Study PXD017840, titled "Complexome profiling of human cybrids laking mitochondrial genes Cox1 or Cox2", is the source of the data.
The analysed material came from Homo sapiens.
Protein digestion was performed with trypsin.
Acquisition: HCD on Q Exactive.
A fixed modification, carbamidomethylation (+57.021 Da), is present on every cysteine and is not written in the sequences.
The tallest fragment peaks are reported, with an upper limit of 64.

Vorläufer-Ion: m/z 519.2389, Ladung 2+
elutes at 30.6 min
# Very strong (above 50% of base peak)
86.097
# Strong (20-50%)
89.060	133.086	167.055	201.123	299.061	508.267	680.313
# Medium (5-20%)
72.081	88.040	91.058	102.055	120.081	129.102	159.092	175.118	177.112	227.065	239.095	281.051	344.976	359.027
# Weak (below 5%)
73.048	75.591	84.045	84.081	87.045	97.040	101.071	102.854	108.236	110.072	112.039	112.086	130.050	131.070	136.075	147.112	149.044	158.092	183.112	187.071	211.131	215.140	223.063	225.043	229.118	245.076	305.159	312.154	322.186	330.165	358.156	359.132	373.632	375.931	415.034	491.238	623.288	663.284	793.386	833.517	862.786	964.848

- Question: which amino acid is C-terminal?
  R, that is, arginine.

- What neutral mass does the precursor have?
  1036.463 Da, where the mass equals 2 times (m/z − 1.00728).

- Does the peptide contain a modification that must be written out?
  Yes, the following: acetylation on the N-terminus.

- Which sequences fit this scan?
  (ac)-SDIGDWFR
Probability correct: 0.99

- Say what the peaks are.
    86.097 imm(L/I)
  88.040 imm(D)
  102.055 a1
  112.086 imm(R-NH3)
  120.081 imm(F)
  130.050 b1
  158.092 y1-NH3
  159.092 imm(W)
  175.118 y1
  201.123 int DI-CO
  227.065 b2-H2O
  229.118 int DI
  245.076 b2
  305.159 y2-NH3
  312.154 y4 2+
  322.186 y2
  330.165 a3
  358.156 b3
  359.132 int GDW
  491.238 y3-NH3
  508.267 y3
  623.288 y4
  663.284 y5-NH3
  680.313 y5
  793.386 y6